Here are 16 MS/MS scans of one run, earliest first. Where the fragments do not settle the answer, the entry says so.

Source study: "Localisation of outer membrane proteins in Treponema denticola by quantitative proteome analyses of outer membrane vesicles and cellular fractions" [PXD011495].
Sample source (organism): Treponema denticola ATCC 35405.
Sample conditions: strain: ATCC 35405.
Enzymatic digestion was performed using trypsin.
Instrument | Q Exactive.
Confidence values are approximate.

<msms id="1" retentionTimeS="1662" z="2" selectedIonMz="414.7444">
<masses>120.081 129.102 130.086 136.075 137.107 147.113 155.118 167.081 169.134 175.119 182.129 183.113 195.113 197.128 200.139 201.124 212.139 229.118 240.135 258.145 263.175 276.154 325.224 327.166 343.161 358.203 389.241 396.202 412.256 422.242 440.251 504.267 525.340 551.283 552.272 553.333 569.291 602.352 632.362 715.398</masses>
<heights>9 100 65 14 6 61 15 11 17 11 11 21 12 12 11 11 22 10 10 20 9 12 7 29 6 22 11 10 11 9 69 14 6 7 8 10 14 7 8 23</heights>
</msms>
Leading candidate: no peptide assigned
Neutral mass: 827.474 Da

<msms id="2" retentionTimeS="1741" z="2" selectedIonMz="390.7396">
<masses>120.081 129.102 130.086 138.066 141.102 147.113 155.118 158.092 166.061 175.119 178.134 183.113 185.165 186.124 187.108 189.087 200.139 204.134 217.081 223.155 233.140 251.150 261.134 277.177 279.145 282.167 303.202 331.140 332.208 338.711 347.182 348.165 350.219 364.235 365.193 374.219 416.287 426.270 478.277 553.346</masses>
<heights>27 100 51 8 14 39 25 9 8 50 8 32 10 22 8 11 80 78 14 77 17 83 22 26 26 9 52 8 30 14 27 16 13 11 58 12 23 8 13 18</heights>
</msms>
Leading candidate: NLHIVGK - 99%
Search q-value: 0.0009
Neutral mass: 779.465 Da
Peaks accounted for:
129.102  y1-H2O
130.086  y1-NH3
147.113  y1
186.124  y2-H2O
187.108  y2-NH3
200.139  a2
204.134  y2
223.155  LH-CO internal
251.150  LH internal
277.177  y5++
303.202  y3
347.182  b3-H2O
348.165  b3-NH3
350.219  HIV internal
364.235  LHI internal
365.193  b3
416.287  y4
478.277  b4
553.346  y5

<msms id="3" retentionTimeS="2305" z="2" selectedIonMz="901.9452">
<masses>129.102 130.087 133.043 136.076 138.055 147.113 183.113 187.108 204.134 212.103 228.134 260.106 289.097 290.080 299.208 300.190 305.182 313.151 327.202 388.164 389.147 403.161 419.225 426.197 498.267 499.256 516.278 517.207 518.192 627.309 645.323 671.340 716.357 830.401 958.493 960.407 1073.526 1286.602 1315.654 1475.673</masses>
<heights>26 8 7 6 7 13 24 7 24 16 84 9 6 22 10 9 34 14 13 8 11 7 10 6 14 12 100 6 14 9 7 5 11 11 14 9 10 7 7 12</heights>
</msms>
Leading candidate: GAVVC(+57.02)ELDKNAEPNTGK via the M+1 peak - 99%
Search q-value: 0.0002
Neutral mass: 1801.876 Da (M+1 peak)
Peaks accounted for:
129.102  y1-H2O
130.087  y1-NH3
133.043  imm C(cam)
147.113  y1
187.108  y2-NH3
204.134  y2
212.103  PN internal
228.134  b3
260.106  VC(+57.02) internal
290.080  C(+57.02)E internal
299.208  a4
305.182  y3
313.151  PNT internal
327.202  b4
389.147  VC(+57.02)E internal
419.225  y4
498.267  y5-H2O
499.256  y5-NH3
516.278  y5
518.192  C(+57.02)ELD internal
627.309  y6-H2O
645.323  y6
716.357  y7
830.401  y8
958.493  y9
1073.526  y10
1286.602  b12
1315.654  y12
1475.673  y13

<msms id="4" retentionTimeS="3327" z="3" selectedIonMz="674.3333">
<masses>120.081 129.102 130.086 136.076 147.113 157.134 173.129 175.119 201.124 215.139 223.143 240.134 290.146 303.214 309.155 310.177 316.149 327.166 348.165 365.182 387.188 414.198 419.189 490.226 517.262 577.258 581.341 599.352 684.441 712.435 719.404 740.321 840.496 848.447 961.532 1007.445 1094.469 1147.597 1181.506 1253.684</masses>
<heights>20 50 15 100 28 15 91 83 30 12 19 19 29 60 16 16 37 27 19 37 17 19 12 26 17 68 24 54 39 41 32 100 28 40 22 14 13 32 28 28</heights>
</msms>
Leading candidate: IRELSIQSSN(-17.03)GIYSAEDR - 70%
Neutral mass: 2019.978 Da
Peaks accounted for:
136.076  imm Y
173.129  LS-CO internal
175.119  y1
201.124  LS internal
290.146  y2
419.189  y3
490.226  y4
577.258  y5
581.341  b5-H2O
599.352  b5
684.441  a6
712.435  b6
740.321  y6
840.496  b7
1007.445  y9
1094.469  y10
1181.506  y11

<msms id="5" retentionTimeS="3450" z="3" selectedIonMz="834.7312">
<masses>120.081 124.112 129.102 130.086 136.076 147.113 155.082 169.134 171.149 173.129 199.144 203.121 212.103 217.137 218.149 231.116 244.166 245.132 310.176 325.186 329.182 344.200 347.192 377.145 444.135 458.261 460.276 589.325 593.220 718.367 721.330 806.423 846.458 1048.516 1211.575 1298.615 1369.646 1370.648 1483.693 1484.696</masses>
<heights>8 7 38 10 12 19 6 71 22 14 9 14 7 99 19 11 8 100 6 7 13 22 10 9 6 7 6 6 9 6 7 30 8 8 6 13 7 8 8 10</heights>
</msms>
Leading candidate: IMVVSSDDGLNASYSDKEEIEAK via the M+2 peak - 98%
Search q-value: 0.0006
Neutral mass: 2501.172 Da (M+2 peak)
Peaks accounted for:
129.102  y1-H2O
130.086  y1-NH3
136.076  imm Y
147.113  y1
171.149  VV-CO internal
199.144  VV internal
203.121  MV-CO internal
217.137  a2
218.149  y2
231.116  MV internal
245.132  b2
329.182  y3-H2O
344.200  b3
347.192  y3
460.276  y4
589.325  y5
718.367  y6
846.458  y7
1048.516  y9
1211.575  y10
1298.615  y11
1369.646  y12
1370.648  y12 M+1
1483.693  y13
1484.696  y13 M+1

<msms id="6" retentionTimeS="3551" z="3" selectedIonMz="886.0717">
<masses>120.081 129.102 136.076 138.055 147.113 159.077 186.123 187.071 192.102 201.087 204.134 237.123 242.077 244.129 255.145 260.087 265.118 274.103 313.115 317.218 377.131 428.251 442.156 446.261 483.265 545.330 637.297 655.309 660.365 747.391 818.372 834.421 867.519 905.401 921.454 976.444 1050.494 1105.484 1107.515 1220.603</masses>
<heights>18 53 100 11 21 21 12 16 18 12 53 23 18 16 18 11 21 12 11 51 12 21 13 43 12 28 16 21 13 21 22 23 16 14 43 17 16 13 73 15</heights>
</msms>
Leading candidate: YTDKFYSAEGDSALGESSSDVELGK via the M+1 peak - 99%
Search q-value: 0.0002
Neutral mass: 2655.193 Da (M+1 peak)
Peaks accounted for:
120.081  imm F
129.102  y1-H2O
136.076  imm Y
147.113  y1
159.077  SA internal
186.123  y2-H2O
187.071  EG internal
201.087  AE internal
204.134  y2
237.123  a2
242.077  GDS-H2O internal
244.129  DK internal
260.087  GDS internal
265.118  b2
274.103  DSA internal
317.218  y3
377.131  SSSD internal
428.251  y4-H2O
446.261  y4
545.330  y5
637.297  b5-H2O
655.309  b5
747.391  y7
818.372  b6
834.421  y8
905.401  b7
921.454  y9
976.444  b8
1050.494  y10
1105.484  b9
1107.515  y11
1220.603  y12

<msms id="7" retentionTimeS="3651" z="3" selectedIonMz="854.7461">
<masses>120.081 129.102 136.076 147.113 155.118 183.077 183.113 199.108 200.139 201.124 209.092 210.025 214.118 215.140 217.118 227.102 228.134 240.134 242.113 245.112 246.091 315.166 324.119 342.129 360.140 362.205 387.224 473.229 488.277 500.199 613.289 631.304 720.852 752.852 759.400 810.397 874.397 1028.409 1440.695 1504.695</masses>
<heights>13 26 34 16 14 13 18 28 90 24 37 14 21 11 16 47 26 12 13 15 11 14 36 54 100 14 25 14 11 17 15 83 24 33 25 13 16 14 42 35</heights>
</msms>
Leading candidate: (+42.01)-TTDITGTVNLPEGTDM(+15.99)VKPGDNTK - 40%
Neutral mass: 2561.216 Da
Peaks accounted for:
129.102  y1-H2O
147.113  y1
183.113  TV-H2O internal
200.139  NL-CO internal
201.124  TV internal
214.118  VN internal
215.140  IT internal
217.118  a2
227.102  b2-H2O
228.134  NL internal
245.112  b2
315.166  TVN internal
342.129  b3-H2O
360.140  b3
362.205  y3
473.229  b4
500.199  PEGTD internal
613.289  b6-H2O
720.852  y14-CH4SO++
752.852  y14++
759.400  y7
1440.695  y14-CH4SO
1504.695  y14

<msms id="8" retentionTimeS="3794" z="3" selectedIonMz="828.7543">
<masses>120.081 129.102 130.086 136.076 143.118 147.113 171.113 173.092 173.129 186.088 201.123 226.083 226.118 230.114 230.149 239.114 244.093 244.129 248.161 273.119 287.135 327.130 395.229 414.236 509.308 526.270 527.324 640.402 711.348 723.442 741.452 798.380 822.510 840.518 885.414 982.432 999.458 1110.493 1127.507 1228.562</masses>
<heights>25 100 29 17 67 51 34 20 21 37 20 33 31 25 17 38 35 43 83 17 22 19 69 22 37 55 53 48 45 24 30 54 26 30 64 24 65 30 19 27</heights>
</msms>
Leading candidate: AVDKLLTVTANETQNSSGQMFTK via the M+1 peak - 98%
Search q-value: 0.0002
Neutral mass: 2483.241 Da (M+1 peak)
Peaks accounted for:
120.081  imm F
129.102  y1-H2O
130.086  y1-NH3
143.118  a2
147.113  y1
171.113  b2
173.092  TA internal
173.129  TV-CO internal
186.088  AN internal
201.123  TV internal
226.083  NE-H2O internal
230.114  TQ internal
230.149  y2-H2O
244.093  NE internal
244.129  DK internal
248.161  y2
273.119  SGQ internal
287.135  TAN internal
395.229  y3
414.236  b4
509.308  b5-H2O
526.270  y4
527.324  b5
640.402  b6
711.348  y6
723.442  b7-H2O
741.452  b7
798.380  y7
822.510  b8-H2O
840.518  b8
885.414  y8
982.432  y9-NH3
999.458  y9
1110.493  y10-NH3
1127.507  y10
1228.562  y11

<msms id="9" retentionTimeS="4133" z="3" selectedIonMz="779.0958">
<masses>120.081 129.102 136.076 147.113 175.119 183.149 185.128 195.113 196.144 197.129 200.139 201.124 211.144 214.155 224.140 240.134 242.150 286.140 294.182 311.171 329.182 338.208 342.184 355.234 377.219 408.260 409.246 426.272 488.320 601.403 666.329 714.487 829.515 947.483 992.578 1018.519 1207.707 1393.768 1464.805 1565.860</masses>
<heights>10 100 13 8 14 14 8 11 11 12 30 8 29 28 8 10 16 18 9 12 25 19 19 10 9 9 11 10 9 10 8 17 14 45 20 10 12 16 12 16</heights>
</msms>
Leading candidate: AKEPLMVTAGESKYDIIITVR via the M+1 peak - 99%
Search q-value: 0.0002
Neutral mass: 2334.266 Da (M+1 peak)
Peaks accounted for:
136.076  imm Y
175.119  y1
200.139  b2
311.171  b3-H2O
329.182  b3
342.184  PLM internal
488.320  y4
601.403  y5
714.487  y6
829.515  y7
992.578  y8
1207.707  y10
1393.768  y12
1464.805  y13
1565.860  y14

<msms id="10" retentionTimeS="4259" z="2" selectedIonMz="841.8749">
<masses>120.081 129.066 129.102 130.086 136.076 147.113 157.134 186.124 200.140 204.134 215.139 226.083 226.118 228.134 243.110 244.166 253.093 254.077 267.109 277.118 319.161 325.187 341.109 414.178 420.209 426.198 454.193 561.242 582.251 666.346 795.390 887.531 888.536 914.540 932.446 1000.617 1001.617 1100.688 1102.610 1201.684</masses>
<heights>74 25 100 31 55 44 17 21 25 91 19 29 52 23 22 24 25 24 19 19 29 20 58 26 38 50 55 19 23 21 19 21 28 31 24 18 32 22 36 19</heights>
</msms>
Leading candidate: (+42.01)-NNGEFFHEFVTDGK - 85%
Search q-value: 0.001
Neutral mass: 1681.735 Da
Peaks accounted for:
120.081  imm F
129.066  a1
129.102  y1-H2O
130.086  y1-NH3
147.113  y1
186.124  y2-H2O
204.134  y2
243.110  a2
253.093  b2-H2O
254.077  b2-NH3
319.161  y3
414.178  FHE internal
420.209  y4
561.242  EFFH internal
666.346  y6
795.390  y7
932.446  y8

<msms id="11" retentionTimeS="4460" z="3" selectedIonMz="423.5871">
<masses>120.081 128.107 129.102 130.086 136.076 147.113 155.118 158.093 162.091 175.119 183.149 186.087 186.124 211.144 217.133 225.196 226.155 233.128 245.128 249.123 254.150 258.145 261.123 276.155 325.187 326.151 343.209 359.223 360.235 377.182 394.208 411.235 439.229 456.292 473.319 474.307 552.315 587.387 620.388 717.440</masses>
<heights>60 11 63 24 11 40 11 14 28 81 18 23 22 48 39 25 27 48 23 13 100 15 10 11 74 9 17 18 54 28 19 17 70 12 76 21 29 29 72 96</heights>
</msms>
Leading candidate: (+26.02)-INANIPFLGKR - 90%
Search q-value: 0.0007
Neutral mass: 1267.739 Da
Peaks accounted for:
120.081  imm F
158.093  y1-NH3
175.119  y1
183.149  IP-CO internal
186.087  NA internal
186.124  GK internal
211.144  IP internal
217.133  PF-CO internal
226.155  a2
245.128  PF internal
254.150  b2
325.187  b3
343.209  y3-NH3
359.223  y6++
360.235  y3
411.235  a4
439.229  b4
456.292  y4-NH3
473.319  y4
552.315  b5
620.388  y5
717.440  y6

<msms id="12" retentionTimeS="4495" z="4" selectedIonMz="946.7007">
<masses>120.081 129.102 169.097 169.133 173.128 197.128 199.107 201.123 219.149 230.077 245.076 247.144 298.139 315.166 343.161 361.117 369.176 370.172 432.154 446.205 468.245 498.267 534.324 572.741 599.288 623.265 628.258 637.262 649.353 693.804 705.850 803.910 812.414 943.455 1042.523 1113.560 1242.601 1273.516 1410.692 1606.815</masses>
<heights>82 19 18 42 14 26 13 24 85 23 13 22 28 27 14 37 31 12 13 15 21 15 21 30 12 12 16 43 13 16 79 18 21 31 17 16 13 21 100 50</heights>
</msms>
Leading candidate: FVPTGNKTEEGDDELAMGGDIPVPAEAVMYDTASKK via the M+1 peak - 90%
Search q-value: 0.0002
Neutral mass: 3782.774 Da (M+1 peak)
Peaks accounted for:
120.081  imm F
129.102  y1-H2O
169.097  PA internal
169.133  VP-CO internal
197.128  VP internal
199.107  PT internal
219.149  a2
230.077  GGD internal
245.076  DE internal
247.144  b2
298.139  PAE internal
343.161  GGDI internal
361.117  MGGD internal
369.176  PAEA internal
370.172  PTGN internal
468.245  PAEAV internal
498.267  PTGNK internal
534.324  y5
599.288  b6-NH3
649.353  y6
705.850  y13++
803.910  y15++
812.414  y7
943.455  y8
1042.523  y9
1113.560  y10
1242.601  y11
1410.692  y13
1606.815  y15

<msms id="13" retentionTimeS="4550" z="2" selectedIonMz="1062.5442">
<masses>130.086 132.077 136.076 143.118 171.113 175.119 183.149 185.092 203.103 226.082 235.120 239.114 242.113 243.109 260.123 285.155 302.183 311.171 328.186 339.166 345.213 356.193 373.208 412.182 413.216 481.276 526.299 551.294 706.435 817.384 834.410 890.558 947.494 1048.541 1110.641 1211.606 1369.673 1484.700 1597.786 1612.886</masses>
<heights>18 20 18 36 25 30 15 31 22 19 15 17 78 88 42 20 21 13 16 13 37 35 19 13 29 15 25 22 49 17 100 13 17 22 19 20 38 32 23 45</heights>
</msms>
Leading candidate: AVNQLIDGTYTLPGEQTFR via the M+1 peak - 99%
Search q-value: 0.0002
Neutral mass: 2123.074 Da (M+1 peak)
Peaks accounted for:
136.076  imm Y
143.118  a2
171.113  b2
175.119  y1
243.109  NQ internal
285.155  b3
356.193  NQL internal
412.182  PGEQ internal
413.216  b4
526.299  b5
551.294  y4
817.384  y7-NH3
834.410  y7
947.494  y8
1048.541  y9
1211.606  y10
1369.673  y12
1484.700  y13
1597.786  y14

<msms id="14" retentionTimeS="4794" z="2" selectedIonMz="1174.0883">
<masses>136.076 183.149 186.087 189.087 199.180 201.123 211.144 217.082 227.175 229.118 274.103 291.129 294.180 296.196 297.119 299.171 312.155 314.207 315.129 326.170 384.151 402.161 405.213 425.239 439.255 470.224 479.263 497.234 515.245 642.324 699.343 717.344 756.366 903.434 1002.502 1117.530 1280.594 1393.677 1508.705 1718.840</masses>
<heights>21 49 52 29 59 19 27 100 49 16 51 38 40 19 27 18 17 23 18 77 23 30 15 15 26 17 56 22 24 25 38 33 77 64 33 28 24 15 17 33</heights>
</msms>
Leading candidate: LLSEGQPIDLYDVFGGYGQFK via the M+1 peak - 99%
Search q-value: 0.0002
Neutral mass: 2346.162 Da (M+1 peak)
Peaks accounted for:
136.076  imm Y
183.149  PI-CO internal
186.087  GQ internal
189.087  SE-CO internal
199.180  a2
201.123  LS internal
211.144  PI internal
217.082  SE internal
227.175  b2
229.118  ID internal
274.103  SEG internal
294.180  y2
296.196  b3-H2O
297.119  EGQ-H2O internal
314.207  b3
315.129  EGQ internal
326.170  PID internal
402.161  SEGQ internal
405.213  y3-NH3
425.239  b4-H2O
439.255  PIDL internal
479.263  y4
642.324  y5
699.343  y6
717.344  PIDLYD internal
756.366  y7
903.434  y8
1002.502  y9
1117.530  y10
1280.594  y11
1393.677  y12
1508.705  y13
1718.840  y15

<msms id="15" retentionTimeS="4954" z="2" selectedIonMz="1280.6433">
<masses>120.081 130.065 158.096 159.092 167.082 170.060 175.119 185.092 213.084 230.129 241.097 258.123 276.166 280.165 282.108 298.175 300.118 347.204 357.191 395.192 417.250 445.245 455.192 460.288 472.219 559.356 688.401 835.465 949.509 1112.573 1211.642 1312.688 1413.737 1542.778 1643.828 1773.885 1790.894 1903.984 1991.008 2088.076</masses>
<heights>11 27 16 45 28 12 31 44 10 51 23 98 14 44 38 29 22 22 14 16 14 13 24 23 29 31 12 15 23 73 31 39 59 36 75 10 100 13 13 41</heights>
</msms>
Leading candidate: WAVDPSIFTETTVYNFEVLATR via the M+1 peak - 99%
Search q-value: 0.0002
Neutral mass: 2559.272 Da (M+1 peak)
Peaks accounted for:
120.081  imm F
159.092  imm W
167.082  PS-H2O internal
175.119  y1
185.092  PS internal
230.129  a2
258.123  b2
276.166  y2
280.165  PSI-H2O internal
282.108  DPS-H2O internal
298.175  PSI internal
300.118  DPS internal
347.204  y3
357.191  b3
445.245  PSIF internal
460.288  y4
472.219  b4
559.356  y5
688.401  y6
835.465  y7
949.509  y8
1112.573  y9
1211.642  y10
1312.688  y11
1413.737  y12
1542.778  y13
1643.828  y14
1790.894  y15
1903.984  y16
1991.008  y17
2088.076  y18

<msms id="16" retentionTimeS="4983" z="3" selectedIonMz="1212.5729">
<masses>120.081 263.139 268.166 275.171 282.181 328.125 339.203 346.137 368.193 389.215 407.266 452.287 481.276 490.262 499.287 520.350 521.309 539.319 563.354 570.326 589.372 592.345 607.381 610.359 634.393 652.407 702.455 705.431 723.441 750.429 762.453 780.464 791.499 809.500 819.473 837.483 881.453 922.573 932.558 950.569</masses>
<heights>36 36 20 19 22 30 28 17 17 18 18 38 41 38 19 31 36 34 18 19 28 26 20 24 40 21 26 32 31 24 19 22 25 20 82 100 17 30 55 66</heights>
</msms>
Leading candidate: GSNSVNLAEDDFLDQIFTASTHDYIMFITNAGK via the M+1 peak - 55%
Neutral mass: 3634.697 Da (M+1 peak)
Peaks accounted for:
120.081  imm F
275.171  y3
328.125  b4-H2O
346.137  b4
389.215  y4
490.262  y5
881.453  y8